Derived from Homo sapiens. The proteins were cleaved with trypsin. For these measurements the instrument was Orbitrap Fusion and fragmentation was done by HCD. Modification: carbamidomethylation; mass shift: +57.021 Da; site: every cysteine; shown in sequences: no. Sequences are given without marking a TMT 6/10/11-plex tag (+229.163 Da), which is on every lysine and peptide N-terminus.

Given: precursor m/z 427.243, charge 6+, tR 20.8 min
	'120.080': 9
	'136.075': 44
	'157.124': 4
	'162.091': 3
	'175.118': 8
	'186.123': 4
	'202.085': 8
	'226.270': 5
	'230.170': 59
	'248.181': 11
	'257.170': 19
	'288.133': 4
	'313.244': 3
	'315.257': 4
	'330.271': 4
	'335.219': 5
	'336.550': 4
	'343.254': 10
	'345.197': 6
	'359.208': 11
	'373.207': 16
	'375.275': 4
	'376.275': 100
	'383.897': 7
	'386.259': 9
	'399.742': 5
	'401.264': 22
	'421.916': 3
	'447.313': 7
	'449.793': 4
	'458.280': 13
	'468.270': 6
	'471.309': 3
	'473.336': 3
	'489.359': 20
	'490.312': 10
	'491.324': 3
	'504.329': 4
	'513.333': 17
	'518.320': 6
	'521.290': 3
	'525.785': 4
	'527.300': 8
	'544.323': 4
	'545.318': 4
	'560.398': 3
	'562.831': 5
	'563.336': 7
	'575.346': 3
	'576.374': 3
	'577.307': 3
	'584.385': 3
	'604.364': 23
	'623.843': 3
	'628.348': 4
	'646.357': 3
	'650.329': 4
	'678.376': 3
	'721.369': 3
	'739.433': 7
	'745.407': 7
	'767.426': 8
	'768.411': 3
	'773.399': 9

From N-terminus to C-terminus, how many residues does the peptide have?
It has 15 residues.

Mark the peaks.
y1 +K (376.28); y3++ +HR (335.22); y4++ +E (399.74); y5++ +H (468.27); y6++ +D (525.79); b1 +D (345.20); b3++ +VK (401.26); b4++ +P (449.79); b5++ +H (518.32); b6++ +N (575.35); b6+++ (383.90); cleaved tag (230.17)

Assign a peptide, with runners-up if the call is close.
1) DVKPHNVM(+15.99)IDHEHRK (confidence 0.90)
2) DVKPHNVM(+15.99)IDHERHK (confidence 0.05)
The order of two neighbouring residues is in doubt.

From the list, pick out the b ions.
b1, b3, b4, b5 and b6.

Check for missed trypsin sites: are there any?
Cleavage did not occur after R14; the total is 1.

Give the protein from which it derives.
Casein kinase II subunit alpha (CSNK2A1, P68400), residues 156 to 170; it is shared, with other genes numbering 1.